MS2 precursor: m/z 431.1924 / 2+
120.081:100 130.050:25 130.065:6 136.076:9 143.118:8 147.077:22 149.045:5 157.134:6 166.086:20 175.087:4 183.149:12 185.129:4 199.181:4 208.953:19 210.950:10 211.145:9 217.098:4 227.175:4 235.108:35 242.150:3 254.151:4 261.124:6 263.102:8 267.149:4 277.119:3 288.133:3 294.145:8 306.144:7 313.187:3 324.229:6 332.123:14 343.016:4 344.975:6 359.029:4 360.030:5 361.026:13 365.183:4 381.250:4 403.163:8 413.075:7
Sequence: DFSAFFQ (moderate, 80%) / anything else (very weak, 20%)
Peak labels:
- imm. F, 120.081
- y1-NH3, 130.050
- y1, 147.077
- a2, 235.108
- b2, 263.102
- y2-NH3, 277.119
- internal-FSA-H2O, 288.133
- y2, 294.145
- internal-FSA, 306.144
- b3-H2O, 332.123
- b4-H2O, 403.163

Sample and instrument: organism=Mus musculus. Experimental condition: material: kidney mitochondrial membranes; genotype: Ndufs4 knockout (-/-); health: Leigh syndrome model; time: age 4-5 weeks. The sample was digested using trypsin. How were the spectra acquired? On Q Exactive HF, using HCD.